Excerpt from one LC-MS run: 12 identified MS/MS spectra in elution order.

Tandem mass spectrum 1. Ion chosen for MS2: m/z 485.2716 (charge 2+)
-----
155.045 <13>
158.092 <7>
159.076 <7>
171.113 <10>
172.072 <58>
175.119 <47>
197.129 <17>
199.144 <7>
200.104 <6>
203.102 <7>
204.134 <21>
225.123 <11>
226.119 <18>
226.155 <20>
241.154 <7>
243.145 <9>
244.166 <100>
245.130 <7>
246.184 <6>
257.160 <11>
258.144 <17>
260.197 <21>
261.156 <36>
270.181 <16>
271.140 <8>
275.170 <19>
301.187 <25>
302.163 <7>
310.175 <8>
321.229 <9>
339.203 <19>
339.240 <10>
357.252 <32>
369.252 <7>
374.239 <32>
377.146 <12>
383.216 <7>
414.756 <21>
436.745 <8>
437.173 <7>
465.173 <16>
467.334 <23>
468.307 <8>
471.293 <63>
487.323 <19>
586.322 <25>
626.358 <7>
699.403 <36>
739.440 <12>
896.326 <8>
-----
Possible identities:
* GNVLDPVQK (confidence 99%)
Monoisotopic mass: 968.5291 Da | Share of listed intensity explained: 31% | Protein's organism: Aquifex aeolicus
Fragment assignments: 471.293 [y4], 172.072 [b2], 699.403 [y6], 374.239 [y3], 586.322 [y5], 275.170 [y2], 258.144 [y2-17], 155.045 [b2-17], 257.160 [y2-18], 243.145 [a3], 271.140 [b3]

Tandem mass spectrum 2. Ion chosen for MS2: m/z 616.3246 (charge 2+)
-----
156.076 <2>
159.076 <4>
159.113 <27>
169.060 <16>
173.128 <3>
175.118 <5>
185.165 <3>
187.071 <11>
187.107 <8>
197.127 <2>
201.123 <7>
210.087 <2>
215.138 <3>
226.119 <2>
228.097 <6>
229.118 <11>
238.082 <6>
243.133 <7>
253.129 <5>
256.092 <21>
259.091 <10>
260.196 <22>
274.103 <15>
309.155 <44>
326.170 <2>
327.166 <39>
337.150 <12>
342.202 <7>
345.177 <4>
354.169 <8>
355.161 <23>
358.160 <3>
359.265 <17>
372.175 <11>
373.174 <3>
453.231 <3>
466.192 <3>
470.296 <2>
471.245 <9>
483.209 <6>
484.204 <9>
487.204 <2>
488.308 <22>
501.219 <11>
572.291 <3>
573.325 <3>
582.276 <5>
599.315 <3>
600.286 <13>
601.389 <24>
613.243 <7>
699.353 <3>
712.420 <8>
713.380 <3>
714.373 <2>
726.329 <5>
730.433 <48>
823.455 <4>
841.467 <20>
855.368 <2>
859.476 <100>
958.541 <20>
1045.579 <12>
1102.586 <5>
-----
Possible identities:
* EGSVEEIEVIK (confidence 99%)
Monoisotopic mass: 1230.6343 Da | Share of listed intensity explained: 73% | Protein's organism: Aquifex aeolicus
Fragment assignments: 859.476 [y7], 730.433 [y6], 159.113 [int. SV-28], 601.389 [y5], 355.161 [b4-18], 488.308 [y4], 260.196 [y2], 256.092 [b3-18], 841.467 [y7-18], 958.541 [y8], 359.265 [y3], 169.060 [b2-18], 274.103 [b3], 1045.579 [y9], 372.175 [int. EEI], 229.118 [int. VE], 501.219 [int. EEIE], 187.071 [b2], 259.091 [int. EE], 484.204 [b5-18], 471.245 [int. VEEI], 712.420 [y6-18], 187.107 [int. SV], 243.133 [int. EI], 201.123 [int. VE-28], 613.243 [b6-18], 342.202 [int. IEV], 726.329 [b7-18], 159.076 [a2], 345.177 [a4], 358.160 [int. VEE], 373.174 [b4], 215.138 [int. EI-28], 470.296 [y4-18], 855.368 [b8-18]

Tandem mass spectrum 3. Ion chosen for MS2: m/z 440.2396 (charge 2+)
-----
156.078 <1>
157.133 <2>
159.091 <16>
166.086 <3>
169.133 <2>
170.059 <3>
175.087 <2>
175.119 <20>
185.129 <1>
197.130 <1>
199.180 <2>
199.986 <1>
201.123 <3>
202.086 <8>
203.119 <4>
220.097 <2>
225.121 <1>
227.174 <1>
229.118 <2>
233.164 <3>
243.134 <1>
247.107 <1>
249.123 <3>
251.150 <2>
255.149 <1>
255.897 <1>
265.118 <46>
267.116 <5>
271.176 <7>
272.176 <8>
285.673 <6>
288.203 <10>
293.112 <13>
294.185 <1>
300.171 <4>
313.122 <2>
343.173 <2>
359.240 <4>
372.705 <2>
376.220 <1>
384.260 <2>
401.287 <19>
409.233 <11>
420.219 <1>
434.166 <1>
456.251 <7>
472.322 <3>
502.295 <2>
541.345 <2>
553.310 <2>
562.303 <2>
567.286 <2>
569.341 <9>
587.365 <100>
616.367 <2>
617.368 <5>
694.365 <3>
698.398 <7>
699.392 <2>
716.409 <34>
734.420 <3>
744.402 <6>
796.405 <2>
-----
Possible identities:
* YENGKLR (confidence 85%)
* something else (confidence 15%)
Monoisotopic mass: 878.4610 Da | Share of listed intensity explained: 58% | Protein's organism: Aquifex aeolicus
Fragment assignments: 587.365 [y5], 265.118 [a2], 716.409 [y6], 175.119 [y1], 293.112 [b2], 288.203 [y2], 271.176 [y2-17], 698.398 [y6-18], 285.673 [y5-17^2], 699.392 [y6-17], 294.185 [y5^2]

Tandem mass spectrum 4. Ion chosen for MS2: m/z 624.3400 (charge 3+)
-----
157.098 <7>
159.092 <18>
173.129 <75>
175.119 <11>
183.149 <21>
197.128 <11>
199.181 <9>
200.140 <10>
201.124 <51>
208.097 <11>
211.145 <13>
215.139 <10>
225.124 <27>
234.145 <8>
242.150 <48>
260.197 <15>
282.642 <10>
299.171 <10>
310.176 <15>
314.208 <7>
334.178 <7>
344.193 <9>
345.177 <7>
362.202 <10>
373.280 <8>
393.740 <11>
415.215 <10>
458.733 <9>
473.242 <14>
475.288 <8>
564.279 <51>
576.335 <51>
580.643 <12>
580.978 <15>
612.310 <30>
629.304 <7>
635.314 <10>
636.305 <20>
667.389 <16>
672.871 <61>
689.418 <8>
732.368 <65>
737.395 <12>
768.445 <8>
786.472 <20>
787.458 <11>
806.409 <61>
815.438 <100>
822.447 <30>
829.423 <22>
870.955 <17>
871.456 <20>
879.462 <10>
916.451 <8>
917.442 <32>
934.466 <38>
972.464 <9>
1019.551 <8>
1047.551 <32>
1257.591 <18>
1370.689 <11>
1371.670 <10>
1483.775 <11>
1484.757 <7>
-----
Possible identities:
* LQGVEPPRPMTYELLK (confidence 90%)
Monoisotopic mass: 1870.0023 Da | Share of listed intensity explained: 30% | Protein's organism: Aquifex aeolicus
Fragment assignments: 815.438 [y14^2], 806.409 [b14^2], 672.871 [y11^2], 242.150 [b2], 225.124 [b2-17], 871.456 [y15-17^2 M+1], 870.955 [y15-17^2], 260.197 [y2], 737.395 [y12^2], 299.171 [b3], 879.462 [y15^2], 373.280 [y3]

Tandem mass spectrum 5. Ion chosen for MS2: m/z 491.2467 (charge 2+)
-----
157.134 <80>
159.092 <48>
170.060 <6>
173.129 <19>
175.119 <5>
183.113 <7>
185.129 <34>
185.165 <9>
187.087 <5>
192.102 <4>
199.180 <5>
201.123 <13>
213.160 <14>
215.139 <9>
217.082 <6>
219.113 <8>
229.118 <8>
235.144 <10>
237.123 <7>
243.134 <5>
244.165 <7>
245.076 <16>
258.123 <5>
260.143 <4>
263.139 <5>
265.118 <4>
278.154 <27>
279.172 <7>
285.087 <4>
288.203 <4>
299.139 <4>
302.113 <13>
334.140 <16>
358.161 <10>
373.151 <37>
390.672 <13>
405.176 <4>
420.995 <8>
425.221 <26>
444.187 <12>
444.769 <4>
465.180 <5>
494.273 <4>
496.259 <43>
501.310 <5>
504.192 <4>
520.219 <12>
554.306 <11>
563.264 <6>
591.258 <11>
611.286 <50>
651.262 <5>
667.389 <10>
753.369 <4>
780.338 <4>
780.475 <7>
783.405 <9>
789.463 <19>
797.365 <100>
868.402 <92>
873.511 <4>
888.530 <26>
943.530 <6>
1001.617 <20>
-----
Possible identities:
* IAWDAFMK (confidence 99%)
Monoisotopic mass: 980.4790 Da | Share of listed intensity explained: 63% | Protein's organism: Aquifex aeolicus
Fragment assignments: 797.365 [y6], 868.402 [y7], 157.134 [a2], 611.286 [y5], 159.092 [imm(W)], 496.259 [y4], 373.151 [int. AWD], 185.129 [b2], 278.154 [y2], 425.221 [y3], 334.140 [int. DAF], 302.113 [int. WD], 390.672 [y6-17^2], 444.187 [int. AWDA], 520.219 [int. WDAF], 219.113 [int. AF], 258.123 [int. AW], 465.180 [int. DAFM], 780.338 [y6-17], 260.143 [y2-18]
Probably co-isolated: LDEIIVFRPLEK/3 at m/z 491.29, with 229.118 [b2], 358.161 [b3], 789.463 [y6], 888.530 [y7], 1001.617 [y8]

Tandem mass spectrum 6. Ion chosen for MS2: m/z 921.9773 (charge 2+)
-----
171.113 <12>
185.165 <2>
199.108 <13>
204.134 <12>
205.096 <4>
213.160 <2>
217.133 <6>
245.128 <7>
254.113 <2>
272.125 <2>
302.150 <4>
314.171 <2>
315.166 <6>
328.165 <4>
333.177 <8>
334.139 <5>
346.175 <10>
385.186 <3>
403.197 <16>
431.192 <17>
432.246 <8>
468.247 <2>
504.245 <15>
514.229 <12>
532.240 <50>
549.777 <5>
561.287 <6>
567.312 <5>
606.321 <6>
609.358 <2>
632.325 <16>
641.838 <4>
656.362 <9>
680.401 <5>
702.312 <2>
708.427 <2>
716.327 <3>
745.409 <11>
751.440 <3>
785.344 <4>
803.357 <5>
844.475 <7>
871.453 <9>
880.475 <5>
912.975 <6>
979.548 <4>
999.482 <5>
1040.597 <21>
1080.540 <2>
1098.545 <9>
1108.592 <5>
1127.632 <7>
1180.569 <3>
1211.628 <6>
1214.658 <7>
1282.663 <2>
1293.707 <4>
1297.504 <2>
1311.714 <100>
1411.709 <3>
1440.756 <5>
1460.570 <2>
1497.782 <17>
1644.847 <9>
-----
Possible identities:
* TPFGEPSSPVVIAEVEGK (confidence 99%)
Monoisotopic mass: 1841.9411 Da | Share of listed intensity explained: 92% | Protein's organism: Aquifex aeolicus
Fragment assignments: 1311.714 [y13], 532.240 [b5], 1040.597 [y10], 1497.782 [y15], 431.192 [int. PFGE], 403.197 [b4], 632.325 [y6], 504.245 [a5], 199.108 [b2], 514.229 [b5-18], 171.113 [a2], 204.134 [y2], 745.409 [y7], 346.175 [b3], 1098.545 [b11], 871.453 [y17^2], 1644.847 [y16], 656.362 [y13^2], 333.177 [y3], 432.246 [y4], 844.475 [y8], 1214.658 [y12], 1127.632 [y11], 245.128 [int. PF], 912.975 [p-18^2], 217.133 [int. PF-28], 315.166 [y3-18], 561.287 [y5], 1211.628 [b12], 999.482 [b10], 803.357 [b8], 1440.756 [y14], 567.312 [int. PSSPVV], 334.139 [int. FGE], 302.150 [int. PFG], 205.096 [int. FG], 328.165 [b3-18], 1293.707 [y13-18], 785.344 [b8-18], 385.186 [b4-18], 1411.709 [b14], 716.327 [b7], 468.247 [int. PSSPV], 185.165 [int. VI-28], 254.113 [int. PSS-18], 213.160 [int. VI], 1080.540 [b11-18], 1282.663 [b13], 609.358 [int. PVVIAE], 314.171 [int. IAE], 272.125 [int. PSS]

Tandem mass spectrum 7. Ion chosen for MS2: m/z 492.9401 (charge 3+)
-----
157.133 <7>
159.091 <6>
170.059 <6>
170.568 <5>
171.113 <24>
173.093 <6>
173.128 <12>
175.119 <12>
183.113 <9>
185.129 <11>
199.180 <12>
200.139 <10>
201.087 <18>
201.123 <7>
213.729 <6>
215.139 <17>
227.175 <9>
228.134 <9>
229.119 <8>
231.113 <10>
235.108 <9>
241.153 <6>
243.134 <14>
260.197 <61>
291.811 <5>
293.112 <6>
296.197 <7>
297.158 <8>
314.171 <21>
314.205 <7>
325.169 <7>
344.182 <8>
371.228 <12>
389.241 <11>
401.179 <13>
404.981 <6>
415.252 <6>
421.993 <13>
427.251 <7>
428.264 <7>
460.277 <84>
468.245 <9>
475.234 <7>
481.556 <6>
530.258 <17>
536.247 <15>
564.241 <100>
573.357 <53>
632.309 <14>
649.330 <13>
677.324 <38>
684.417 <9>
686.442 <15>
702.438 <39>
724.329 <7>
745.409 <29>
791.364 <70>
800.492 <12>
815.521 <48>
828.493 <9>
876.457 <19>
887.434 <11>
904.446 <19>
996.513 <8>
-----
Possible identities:
* DREYINLLAELK (confidence 99%)
Monoisotopic mass: 1475.7984 Da | Share of listed intensity explained: 64% | Protein's organism: Aquifex aeolicus
Fragment assignments: 564.241 [b4], 460.277 [y4], 791.364 [b6], 260.197 [y2], 573.357 [y5], 677.324 [b5], 314.171 [int. LAE], 904.446 [b7], 876.457 [a7], 201.087 [int. AE], 215.139 [int. EL-28], 686.442 [y6], 536.247 [a4], 243.134 [int. EL], 649.330 [a5], 401.179 [b3], 800.492 [y7], 199.180 [int. LL-28], 371.228 [y3-18], 389.241 [y3], 887.434 [b7-17], 185.129 [int. LA], 200.139 [int. IN-28], 227.175 [int. LL], 228.134 [int. IN], 157.133 [int. LA-28], 427.251 [int. LLAE], 293.112 [int. EY], 173.093 [int. AE-28]

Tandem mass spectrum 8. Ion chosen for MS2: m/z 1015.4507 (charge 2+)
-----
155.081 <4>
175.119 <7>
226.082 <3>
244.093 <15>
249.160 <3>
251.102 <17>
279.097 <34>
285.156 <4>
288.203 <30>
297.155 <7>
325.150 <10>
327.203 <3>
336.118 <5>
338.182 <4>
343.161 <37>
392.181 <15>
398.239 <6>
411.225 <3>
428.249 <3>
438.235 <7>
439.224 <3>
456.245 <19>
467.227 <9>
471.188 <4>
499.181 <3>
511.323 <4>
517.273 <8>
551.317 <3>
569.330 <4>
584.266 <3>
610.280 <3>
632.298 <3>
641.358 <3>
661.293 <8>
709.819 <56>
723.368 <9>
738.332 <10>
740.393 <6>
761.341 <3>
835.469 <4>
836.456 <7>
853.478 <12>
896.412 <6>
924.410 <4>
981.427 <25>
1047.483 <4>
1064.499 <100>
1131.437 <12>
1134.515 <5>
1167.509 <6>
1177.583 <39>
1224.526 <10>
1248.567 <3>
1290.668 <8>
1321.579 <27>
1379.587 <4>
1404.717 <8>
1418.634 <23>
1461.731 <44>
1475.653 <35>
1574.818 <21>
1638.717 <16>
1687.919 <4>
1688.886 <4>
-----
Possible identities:
* DYIYGPPGWGYEDNDIR (confidence 99%)
Monoisotopic mass: 2028.8854 Da | Share of listed intensity explained: 42% | Protein's organism: Aquifex aeolicus
Fragment assignments: 709.819 [y12^2], 1475.653 [y13], 279.097 [b2], 288.203 [y2], 1321.579 [y11], 981.427 [y8], 1418.634 [y12], 251.102 [a2], 1638.717 [y14], 392.181 [b3], 1224.526 [y10], 738.332 [y13^2], 517.273 [y4], 661.293 [y11^2], 175.119 [y1], 1167.509 [y9], 924.410 [y7], 155.081 [int. GP], 632.298 [y5], 761.341 [y6]
Probably co-isolated: ENVIIGNIIPAGTGVDEYR/2 at m/z 1015.53, with 244.093 [b2], 338.182 [y2], 343.161 [b3], 456.245 [b4], 467.227 [y3], 569.330 [b5], 740.393 [b7], 853.478 [b8], 896.412 [y8], 1064.499 [y10], 1177.583 [y11], 1290.668 [y12], 1404.717 [y13], 1461.731 [y14], 1574.818 [y15]

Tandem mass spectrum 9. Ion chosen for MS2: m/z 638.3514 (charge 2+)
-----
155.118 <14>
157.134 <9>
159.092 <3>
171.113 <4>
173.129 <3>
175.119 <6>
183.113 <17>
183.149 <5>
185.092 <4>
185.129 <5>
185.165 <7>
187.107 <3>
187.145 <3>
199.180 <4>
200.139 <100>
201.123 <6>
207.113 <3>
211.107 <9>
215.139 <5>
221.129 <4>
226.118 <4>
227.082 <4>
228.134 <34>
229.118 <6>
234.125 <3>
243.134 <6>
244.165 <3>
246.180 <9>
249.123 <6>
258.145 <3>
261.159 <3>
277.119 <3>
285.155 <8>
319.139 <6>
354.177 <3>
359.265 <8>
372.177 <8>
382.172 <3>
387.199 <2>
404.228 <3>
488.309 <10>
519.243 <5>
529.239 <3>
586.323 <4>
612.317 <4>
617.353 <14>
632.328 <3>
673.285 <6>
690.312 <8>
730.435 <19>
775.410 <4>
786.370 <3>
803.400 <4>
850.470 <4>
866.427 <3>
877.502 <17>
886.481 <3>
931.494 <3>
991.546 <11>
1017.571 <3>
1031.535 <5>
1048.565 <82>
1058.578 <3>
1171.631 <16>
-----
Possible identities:
* NLGNFLEEIVK (confidence 99%)
Monoisotopic mass: 1274.6871 Da | Share of listed intensity explained: 64% | Protein's organism: Aquifex aeolicus
Fragment assignments: 200.139 [a2], 1048.565 [y9], 228.134 [b2], 730.435 [y6], 877.502 [y7], 617.353 [y5], 991.546 [y8], 488.309 [y4], 246.180 [y2], 211.107 [b2-17], 285.155 [b3], 372.177 [int. LEE], 359.265 [y3], 243.134 [int. LE], 319.139 [int. GNF], 1031.535 [y9-17], 215.139 [int. LE-28], 519.243 [int. FLEE], 171.113 [int. LG], 529.239 [b5-17], 382.172 [b4-17], 261.159 [int. FL]

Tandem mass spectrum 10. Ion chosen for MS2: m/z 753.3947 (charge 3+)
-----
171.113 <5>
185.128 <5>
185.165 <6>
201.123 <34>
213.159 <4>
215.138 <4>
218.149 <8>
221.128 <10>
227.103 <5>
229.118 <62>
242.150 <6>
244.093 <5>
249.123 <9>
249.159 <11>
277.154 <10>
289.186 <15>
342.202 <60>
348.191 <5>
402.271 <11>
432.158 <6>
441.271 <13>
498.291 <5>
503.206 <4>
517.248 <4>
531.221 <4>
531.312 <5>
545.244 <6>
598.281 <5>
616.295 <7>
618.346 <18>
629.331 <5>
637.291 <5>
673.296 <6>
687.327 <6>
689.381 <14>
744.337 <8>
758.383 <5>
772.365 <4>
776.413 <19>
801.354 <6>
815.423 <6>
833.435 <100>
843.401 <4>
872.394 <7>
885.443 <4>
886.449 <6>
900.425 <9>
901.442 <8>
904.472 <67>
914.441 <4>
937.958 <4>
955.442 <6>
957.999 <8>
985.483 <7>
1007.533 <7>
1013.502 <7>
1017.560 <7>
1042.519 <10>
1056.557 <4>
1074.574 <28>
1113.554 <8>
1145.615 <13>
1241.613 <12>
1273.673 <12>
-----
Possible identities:
* DLIVGMQDLGAAGLAGSASEIAAK (confidence 99%)
Monoisotopic mass: 2257.1624 Da | Share of listed intensity explained: 73% | Protein's organism: Aquifex aeolicus
Fragment assignments: 833.435 [y9], 904.472 [y10], 229.118 [b2], 342.202 [b3], 201.123 [a2], 1074.574 [y12], 776.413 [y8], 618.346 [y6], 289.186 [y3], 689.381 [y7], 1145.615 [y13], 441.271 [b4], 1273.673 [y15], 1241.613 [b13], 402.271 [y4], 1042.519 [b10], 218.149 [y2], 1113.554 [b11], 1017.560 [y11], 185.165 [int. IV-28], 242.150 [int. LGA], 815.423 [y18^2], 498.291 [b5], 171.113 [int. LG], 531.312 [y5], 185.128 [int. LA], 244.093 [int. QD], 629.331 [b6], 213.159 [int. IV], 1056.557 [y12-18]

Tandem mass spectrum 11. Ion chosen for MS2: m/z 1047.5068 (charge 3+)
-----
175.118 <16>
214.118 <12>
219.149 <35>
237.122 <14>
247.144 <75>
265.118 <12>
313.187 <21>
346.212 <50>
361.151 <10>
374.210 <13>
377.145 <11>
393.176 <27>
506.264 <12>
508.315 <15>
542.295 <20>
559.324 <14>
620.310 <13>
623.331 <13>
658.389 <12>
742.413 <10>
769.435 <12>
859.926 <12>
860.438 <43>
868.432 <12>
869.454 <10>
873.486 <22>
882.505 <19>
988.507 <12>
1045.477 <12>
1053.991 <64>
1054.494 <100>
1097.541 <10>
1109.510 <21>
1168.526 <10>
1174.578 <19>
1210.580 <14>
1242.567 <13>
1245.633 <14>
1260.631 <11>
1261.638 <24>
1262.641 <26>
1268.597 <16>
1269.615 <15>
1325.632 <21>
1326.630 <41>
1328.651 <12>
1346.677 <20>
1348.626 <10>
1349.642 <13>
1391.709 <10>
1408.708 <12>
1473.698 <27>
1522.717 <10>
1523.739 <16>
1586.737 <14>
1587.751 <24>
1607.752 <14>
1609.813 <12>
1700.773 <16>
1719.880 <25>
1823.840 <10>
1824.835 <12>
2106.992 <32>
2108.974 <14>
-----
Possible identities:
* VFVVNVM[Oxidation]TQPGETDNFTAWDHIDTFLK (confidence 99%)
Monoisotopic mass: 3139.4961 Da | Share of listed intensity explained: 50% | Protein's organism: Aquifex aeolicus
Fragment assignments: 1054.494 [y18^2 M+1], 247.144 [b2], 1053.991 [y18^2], 346.212 [b3], 219.149 [a2], 2106.992 [y18], 873.486 [y7], 1109.510 [y19-17^2], 313.187 [int. VVN], 542.295 [b5-17], 1346.677 [y11], 1174.578 [y9], 508.315 [y4], 559.324 [b5], 1245.633 [y10], 623.331 [y5], 1824.835 [y15 M+1], 988.507 [y8], 658.389 [b6], 1045.477 [y18-17^2], 1328.651 [y11-18], 377.145 [int. DNF], 1348.626 [y23^2], 1823.840 [y15], 1168.526 [y20^2], 361.151 [int. NVM[Oxidation]]

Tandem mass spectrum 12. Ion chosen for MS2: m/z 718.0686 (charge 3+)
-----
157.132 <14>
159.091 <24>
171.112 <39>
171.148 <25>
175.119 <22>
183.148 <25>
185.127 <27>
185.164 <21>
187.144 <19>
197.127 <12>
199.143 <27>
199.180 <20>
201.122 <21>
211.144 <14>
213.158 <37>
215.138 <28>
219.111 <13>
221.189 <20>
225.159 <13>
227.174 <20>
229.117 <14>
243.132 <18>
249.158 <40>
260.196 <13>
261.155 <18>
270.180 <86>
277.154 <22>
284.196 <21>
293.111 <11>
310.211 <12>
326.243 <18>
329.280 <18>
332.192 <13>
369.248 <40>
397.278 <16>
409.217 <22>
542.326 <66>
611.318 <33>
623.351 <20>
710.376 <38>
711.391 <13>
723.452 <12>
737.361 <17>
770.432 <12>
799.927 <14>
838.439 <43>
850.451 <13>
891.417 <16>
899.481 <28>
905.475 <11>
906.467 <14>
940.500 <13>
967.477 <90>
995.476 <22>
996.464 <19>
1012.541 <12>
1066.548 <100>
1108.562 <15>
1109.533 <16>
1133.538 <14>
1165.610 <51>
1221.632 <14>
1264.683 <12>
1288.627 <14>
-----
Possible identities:
* ALVLWLDEVTIEDIPIAGGK (confidence 90%)
Monoisotopic mass: 2151.1827 Da | Share of listed intensity explained: 16% | Protein's organism: Aquifex aeolicus
Fragment assignments: 542.326 [y6], 899.481 [y9], 185.127 [b2], 159.091 [imm(W)], 284.196 [b3], 261.155 [y3], 397.278 [b4], 157.132 [a2], 332.192 [y4], 940.500 [b8], 770.432 [y8]
Probably co-isolated: GIVVVEQSTIAYR/2 at m/z 717.90, with 171.112 [b2], 175.119 [y1], 270.180 [b3], 369.248 [b4], 409.217 [y3], 623.351 [y5], 710.376 [y6], 838.439 [y7], 967.477 [y8], 1066.548 [y9], 1165.610 [y10], 1264.683 [y11]

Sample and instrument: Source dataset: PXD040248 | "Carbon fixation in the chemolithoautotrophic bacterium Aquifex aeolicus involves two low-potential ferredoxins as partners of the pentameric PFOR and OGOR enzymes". The sample analysed here came from Aquifex aeolicus. Conditions of this sample: strain: VF5; material: cells; medium: SME mineral medium with thiosulfate under H2/CO2; time: late exponential phase; extract: total protein extract (5% SDS), S-Trap digestion. The protease here was trypsin. Note that the data were acquired on Q Exactive with HCD fragmentation.